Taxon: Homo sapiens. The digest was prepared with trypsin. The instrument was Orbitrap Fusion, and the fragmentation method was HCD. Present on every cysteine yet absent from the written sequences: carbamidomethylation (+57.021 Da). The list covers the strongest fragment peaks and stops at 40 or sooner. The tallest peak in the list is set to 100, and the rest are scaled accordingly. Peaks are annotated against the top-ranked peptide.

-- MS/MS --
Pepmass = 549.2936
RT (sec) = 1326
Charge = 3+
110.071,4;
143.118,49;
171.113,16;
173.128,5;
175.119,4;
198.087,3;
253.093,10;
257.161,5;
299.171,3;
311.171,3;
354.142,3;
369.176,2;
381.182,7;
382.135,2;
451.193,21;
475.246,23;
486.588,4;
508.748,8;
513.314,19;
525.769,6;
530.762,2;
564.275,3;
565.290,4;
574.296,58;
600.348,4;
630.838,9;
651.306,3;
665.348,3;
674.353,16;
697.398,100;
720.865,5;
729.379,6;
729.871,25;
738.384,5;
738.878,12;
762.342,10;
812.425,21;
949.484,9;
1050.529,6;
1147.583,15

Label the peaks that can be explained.
110.071,immonium H
143.118,a_2
171.113,b_2
175.119,y_1
253.093,internal-HD
257.161,y_4(2+)
299.171,b_3
354.142,internal-THD
369.176,b_4-17
451.193,internal-PTHD
513.314,y_4
525.769,y_9(2+)
565.290,y_10-18(2+)
574.296,y_10(2+)
600.348,y_5
630.838,y_11(2+)
665.348,y_12-18(2+)
674.353,y_12(2+)
729.379,y_13-18(2+)
729.871,y_13-17(2+)
738.384,y_13(2+)
812.425,y_7
1050.529,y_9
1147.583,y_10

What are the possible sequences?
1. GLQSLPTHDPSPLQR, 0.99

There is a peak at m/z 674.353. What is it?
Identity of m/z 674.353: y_12(2+) - the last 12 residues (SLPTHDPSPLQR), charge 2+.

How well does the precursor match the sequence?
The deviation from the calculated m/z of 549.2934 is +0.4 ppm.

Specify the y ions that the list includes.
y1, y4, y5, y7, y9, y10, y11, y12 and y13.